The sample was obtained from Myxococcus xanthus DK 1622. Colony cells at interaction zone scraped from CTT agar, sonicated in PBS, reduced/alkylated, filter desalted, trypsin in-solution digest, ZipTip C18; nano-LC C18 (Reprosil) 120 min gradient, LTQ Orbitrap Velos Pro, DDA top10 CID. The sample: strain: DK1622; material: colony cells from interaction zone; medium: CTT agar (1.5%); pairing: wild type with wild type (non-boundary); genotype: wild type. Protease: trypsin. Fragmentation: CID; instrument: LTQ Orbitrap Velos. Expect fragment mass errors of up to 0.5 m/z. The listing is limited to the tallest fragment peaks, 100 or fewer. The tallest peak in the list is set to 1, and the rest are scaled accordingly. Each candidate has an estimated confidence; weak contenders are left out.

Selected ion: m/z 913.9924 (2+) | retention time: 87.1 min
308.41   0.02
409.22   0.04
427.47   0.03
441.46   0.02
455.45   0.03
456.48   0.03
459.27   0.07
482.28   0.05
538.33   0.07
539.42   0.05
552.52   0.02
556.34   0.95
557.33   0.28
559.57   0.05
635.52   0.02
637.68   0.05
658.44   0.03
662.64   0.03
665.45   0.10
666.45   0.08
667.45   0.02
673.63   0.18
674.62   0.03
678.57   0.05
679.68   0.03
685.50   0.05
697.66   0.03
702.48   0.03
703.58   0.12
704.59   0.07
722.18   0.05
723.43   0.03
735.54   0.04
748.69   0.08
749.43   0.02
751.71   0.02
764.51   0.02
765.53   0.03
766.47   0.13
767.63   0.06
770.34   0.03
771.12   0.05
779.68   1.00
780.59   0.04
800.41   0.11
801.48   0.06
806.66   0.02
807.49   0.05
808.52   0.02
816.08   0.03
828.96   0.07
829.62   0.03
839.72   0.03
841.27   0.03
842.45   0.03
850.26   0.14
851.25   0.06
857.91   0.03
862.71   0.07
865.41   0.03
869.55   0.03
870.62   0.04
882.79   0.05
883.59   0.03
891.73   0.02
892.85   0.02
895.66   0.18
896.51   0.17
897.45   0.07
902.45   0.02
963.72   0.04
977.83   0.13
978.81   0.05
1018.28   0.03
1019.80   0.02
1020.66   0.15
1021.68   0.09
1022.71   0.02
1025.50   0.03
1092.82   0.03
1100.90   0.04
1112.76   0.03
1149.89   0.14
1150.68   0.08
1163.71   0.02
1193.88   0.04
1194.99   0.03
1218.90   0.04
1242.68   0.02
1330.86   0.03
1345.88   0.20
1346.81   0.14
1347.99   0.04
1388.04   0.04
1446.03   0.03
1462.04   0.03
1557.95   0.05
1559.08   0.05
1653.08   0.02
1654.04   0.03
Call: LGVPDPVEGTGFVAEAIR
Conf.: 99%
Calculated monoisotopic mass: 1825.9574 Da
Share of listed intensity explained: 32%
Taxon: Myxococcus xanthus
Observed mass: 1825.970 Da
Order taken from the database: L1-V3, P4-D5, P6-V7, G11-F12, A14-I17
Fragment matches:
559.57	y(5)
658.44	y(6)
673.63	y(13)++
678.57	b(7)
779.68	y(15)++
807.49	b(8)
808.52	b(8) 13C
862.71	y(8)
963.72	y(9)
1020.66	y(10)
1021.68	y(10) 13C
1149.89	y(11)
1345.88	y(13)
1346.81	y(13) 13C
1557.95	y(15)
1559.08	y(15) 13C
1653.08	b(17)